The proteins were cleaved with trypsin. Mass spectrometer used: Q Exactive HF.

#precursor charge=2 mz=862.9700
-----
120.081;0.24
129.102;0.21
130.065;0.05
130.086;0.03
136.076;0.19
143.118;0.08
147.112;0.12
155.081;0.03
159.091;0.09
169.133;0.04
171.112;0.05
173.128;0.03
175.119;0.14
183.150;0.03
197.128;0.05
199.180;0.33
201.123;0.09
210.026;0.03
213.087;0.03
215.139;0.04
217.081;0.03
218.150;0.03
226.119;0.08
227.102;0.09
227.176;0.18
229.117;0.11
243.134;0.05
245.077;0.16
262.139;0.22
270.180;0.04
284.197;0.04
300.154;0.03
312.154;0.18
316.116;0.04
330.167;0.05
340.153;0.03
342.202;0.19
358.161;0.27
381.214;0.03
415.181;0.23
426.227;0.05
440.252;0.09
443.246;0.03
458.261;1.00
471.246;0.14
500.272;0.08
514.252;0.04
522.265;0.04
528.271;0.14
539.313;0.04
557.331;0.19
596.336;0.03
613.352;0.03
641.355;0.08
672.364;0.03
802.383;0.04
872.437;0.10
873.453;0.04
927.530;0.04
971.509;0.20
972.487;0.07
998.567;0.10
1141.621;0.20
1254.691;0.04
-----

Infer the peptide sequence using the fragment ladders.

Precursor at m/z 862.9700 and 2+, hence neutral mass 1723.925 Da.

The y series goes from the C-terminus, and its starting value is water plus a proton (19.018):
y1 147.112: +128.094 = K
y2 262.139: +115.027 = D
y4 458.261: +196.122 = possibly P + V
y5 557.331: +99.070 = V
y6 672.364: +115.033 = D
y8 872.437: +200.073 = possibly A + E
y9 971.509: +99.072 = V
y11 1141.621: +170.112 = possibly A + V, or G + L/I
y12 1254.691: +113.070 = L/I
Spacing between the final y ion and MH+: 470.24 = an open gap

b fragments, read from the N-terminus, starting with one proton (1.007):
b2 227.176: +226.169 = maybe L/I + L/I
b3 342.202: +115.026 = D
b4 471.246: +129.044 = E
b6 641.355: +170.109 = possibly A + V, or G + L/I

Between the cleavages of b 641.355 and y 1141.621, by the precursor mass: 57.04 = G
Between the cleavages of b 641.355 and y 971.509, by the precursor mass: 113.08 = L/I

Sequence with mass gaps: <226.169>DELGLV<200.073>DV<196.122>DK. Leu and Ile weigh the same, so both are written L.

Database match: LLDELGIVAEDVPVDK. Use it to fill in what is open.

226.169: LL, 226.168 by calculation
200.073: AE, 200.080 by calculation
196.122: PV, 196.121 by calculation
The whole peptide comes to 1723.924 Da, against 1723.925 measured.

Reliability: secure
Fragment annotation: y1 (147.112), y2 (262.139), y4 (458.261), y5 (557.331), y6 (672.364), y8 (872.437), y9 (971.509), y11 (1141.621), y12 (1254.691), b2 (227.176), b3 (342.202), b4 (471.246), b6 (641.355), y1-H2O (129.102), y1-NH3 (130.086), y4-H2O (440.252), y5-H2O (539.313), a2 (199.180), a6 (613.352), int(LG-CO) (143.118), int(VP-CO) (169.133), int(LG) (171.112), int(VP) (197.128), int(LD-CO) (201.123), int(EL-CO) (215.139), int(DE-CO) (217.081), int(LD) (229.117), int(EL) (243.134), int(DE) (245.077), int(GIV) (270.180), int(LGI) (284.197), int(ELG) (300.154), int(DVP) (312.154), int(AED) (316.116), int(LDE-H2O) (340.153), int(LDE) (358.161), int(DELG) (415.181)